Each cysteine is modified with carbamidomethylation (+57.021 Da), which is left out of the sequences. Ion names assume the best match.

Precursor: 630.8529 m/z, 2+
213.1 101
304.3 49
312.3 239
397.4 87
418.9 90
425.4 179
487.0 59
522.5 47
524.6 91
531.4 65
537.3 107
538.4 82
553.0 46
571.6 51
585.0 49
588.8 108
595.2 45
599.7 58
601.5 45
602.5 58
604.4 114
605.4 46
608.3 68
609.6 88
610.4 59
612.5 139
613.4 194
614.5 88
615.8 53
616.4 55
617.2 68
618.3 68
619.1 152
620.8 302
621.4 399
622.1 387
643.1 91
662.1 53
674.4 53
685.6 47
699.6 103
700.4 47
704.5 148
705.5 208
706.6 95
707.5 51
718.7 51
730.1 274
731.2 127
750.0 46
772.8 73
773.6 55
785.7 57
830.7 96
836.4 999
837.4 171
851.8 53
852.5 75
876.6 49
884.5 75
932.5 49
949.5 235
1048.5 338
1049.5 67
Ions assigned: 836.4 y_6, 418.9 y_6^2+, 949.5 y_7, 1048.5 y_8, 213.1 b_2, 312.3 b_3, 425.4 b_4, 522.5 b_5, 685.6 b_6, 932.5 y_7-NH3, 397.4 a_4, 621.4 precursor-H2O^2+, 837.4 y_6 iso1, 1049.5 y_8 iso1
Possible peptides:
* LVVIPYNEWK | secure, 98%
Calculated monoisotopic mass: 1259.6914 Da
Matched intensity: 39%
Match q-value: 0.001
Order not shown by the fragments: L1-V2, N7-K10

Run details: This sample is of Magallana gigas origin. Experimental condition: material: gill mitochondria; extract: phosphoprotein-enriched mitochondrial proteins. Digestion was done with trypsin. Expect fragment mass errors of up to 0.5 m/z.